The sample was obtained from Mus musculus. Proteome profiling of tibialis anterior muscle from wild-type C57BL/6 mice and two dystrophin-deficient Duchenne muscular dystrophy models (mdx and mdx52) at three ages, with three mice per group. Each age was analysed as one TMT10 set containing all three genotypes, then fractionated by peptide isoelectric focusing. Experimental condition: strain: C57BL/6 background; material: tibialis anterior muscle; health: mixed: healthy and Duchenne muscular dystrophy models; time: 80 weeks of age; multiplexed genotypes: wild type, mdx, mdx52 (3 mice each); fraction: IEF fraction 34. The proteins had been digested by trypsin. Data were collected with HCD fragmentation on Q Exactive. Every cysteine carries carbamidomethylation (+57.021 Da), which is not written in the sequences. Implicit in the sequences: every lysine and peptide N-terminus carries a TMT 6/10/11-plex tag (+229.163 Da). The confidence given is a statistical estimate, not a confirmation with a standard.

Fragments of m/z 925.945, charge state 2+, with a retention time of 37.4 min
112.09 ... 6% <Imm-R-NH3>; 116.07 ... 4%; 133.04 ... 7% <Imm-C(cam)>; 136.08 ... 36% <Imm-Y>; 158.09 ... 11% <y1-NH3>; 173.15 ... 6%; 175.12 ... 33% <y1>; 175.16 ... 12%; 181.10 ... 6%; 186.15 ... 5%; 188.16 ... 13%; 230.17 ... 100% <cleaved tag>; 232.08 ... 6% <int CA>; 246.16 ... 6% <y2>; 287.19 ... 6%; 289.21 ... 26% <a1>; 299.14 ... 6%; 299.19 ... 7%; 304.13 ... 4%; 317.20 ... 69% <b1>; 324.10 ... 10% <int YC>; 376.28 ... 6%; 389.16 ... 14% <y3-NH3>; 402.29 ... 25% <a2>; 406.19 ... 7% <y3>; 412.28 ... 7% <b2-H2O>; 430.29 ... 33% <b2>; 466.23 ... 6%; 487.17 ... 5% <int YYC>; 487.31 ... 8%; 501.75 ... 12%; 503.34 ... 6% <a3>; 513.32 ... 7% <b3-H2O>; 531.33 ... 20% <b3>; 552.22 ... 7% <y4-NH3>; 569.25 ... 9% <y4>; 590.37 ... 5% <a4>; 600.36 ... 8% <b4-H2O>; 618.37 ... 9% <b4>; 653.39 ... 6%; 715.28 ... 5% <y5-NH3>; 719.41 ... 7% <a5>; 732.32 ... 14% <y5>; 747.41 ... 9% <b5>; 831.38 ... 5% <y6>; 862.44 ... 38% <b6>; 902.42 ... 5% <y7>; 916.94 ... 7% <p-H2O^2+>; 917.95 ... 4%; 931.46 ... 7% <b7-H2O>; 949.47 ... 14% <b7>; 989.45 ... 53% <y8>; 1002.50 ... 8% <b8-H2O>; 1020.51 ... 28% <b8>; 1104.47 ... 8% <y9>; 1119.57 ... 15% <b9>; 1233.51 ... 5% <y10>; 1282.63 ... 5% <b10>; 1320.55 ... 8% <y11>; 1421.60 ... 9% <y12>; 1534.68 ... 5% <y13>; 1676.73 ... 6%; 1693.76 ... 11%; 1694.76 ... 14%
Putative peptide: SLTSEDSAVYYCAR - near certain
Modified residues: only the fixed ones
Molecular formula: C76[13C]4H124N19[15N]O28S
Bond coverage: 13 of 13
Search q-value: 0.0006
Precursor neutral mass: 1849.875 Da
Order taken from the database: none